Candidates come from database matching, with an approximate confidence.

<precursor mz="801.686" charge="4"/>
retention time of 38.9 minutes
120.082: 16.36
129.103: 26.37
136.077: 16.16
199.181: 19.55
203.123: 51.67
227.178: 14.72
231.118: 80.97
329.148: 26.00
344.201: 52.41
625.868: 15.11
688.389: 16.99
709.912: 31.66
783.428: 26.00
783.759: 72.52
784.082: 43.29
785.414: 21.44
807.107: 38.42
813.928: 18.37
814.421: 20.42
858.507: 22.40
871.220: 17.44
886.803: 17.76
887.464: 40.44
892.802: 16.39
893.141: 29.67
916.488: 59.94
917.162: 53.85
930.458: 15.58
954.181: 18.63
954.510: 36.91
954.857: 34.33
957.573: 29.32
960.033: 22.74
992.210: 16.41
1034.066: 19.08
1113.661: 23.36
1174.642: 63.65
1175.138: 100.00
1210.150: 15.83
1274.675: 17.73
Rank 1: VMIIAQEAPNAFATGRDPAHGVVAVTEGILR
Reliability: probable
Mods: none
Elemental formula: C141H231N41O42S
Calculated mass: 3202.6921 Da
Explained intensity: 68%
Backbone bonds with an ion: 14 of 30
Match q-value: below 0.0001
From protein: Protease HtpX homolog (htpX, A0A4P6HRL3)
Position in protein: 88-118
Residues the ladder does not order: V1-M2, P9-F12, A13-D17, P18-A19, G21-V22, A24-V25, T26-R31
Fragment ions: 1175.14: y23^2+ isotope; 231.12: b2; 1174.64: y23^2+; 916.49: y27^3+; 344.20: b3; 203.12: a2; 807.11: y24^3+; 954.51: y28^3+ isotope; 709.91: y14^2+; 893.14: y26^3+ isotope; 957.57: y9; 329.15: internal AQE; 783.43: y23^3+; 1113.66: y11; 960.03: y19^2+; 858.51: y8; 785.41: b7; 199.18: internal II-CO; 954.18: y28^3+; 1274.68: y25^2+; 688.39: y6; 892.80: y26^3+; 120.08: immonium F; 1210.15: y24^2+; 625.87: y12^2+; 227.18: internal II

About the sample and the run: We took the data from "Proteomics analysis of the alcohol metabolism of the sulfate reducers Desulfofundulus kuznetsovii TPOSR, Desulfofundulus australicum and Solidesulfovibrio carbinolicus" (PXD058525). Experimental condition: material: cells; genotype: wild type; treatment: electron donor: methanol; dose: 20 mM; medium: sulfate basal medium with cobalt and vitamin B12; time: mid-exponential phase. The protease used was trypsin. Which instrument and fragmentation? Orbitrap Exploris 480 and HCD.